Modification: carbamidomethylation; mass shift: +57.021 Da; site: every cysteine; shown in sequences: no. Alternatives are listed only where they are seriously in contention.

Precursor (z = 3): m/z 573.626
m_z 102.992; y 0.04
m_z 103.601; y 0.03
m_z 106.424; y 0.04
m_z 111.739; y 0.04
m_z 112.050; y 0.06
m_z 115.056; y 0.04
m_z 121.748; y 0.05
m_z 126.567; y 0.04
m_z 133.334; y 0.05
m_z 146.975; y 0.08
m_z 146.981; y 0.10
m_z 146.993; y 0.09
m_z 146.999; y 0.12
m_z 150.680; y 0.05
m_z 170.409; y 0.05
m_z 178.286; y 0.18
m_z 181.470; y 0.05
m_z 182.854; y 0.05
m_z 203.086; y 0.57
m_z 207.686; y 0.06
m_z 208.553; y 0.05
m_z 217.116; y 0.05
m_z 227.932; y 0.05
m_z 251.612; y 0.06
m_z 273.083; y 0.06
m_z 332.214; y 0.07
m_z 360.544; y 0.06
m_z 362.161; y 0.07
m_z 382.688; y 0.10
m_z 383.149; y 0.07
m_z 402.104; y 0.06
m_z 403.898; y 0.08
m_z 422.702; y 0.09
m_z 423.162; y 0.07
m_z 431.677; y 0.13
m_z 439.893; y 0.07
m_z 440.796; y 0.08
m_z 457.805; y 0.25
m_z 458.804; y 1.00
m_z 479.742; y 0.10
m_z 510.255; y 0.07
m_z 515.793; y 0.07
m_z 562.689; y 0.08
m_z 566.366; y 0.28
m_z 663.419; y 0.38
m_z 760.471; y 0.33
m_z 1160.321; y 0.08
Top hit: S(ph)NSGNKPPPPPPPPKK
Match probability: 80%
Competing matches: SNS(ph)GNKPPPPPPPPKK (confidence 10%)
Species: Exaiptasia diaphana
Precursor neutral mass: 1717.856 Da
Ion assignments (best match):
566.366: y5
663.419: y6
332.214: y6(2+)
760.471: y7
383.149: b7(2+)
431.677: b8(2+)
382.688: b8-98(2+)
423.162: b8-17(2+)
479.742: b10-98(2+)

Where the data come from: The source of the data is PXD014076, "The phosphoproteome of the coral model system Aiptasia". The sample material stems from Exaiptasia diaphana. Recorded for this sample: material: whole anemones; extract: TiO2 phosphopeptide enrichment after high pH fractionation. Protease: trypsin. Fragment peaks have been charge-reduced to 1+ wherever their charge could be determined.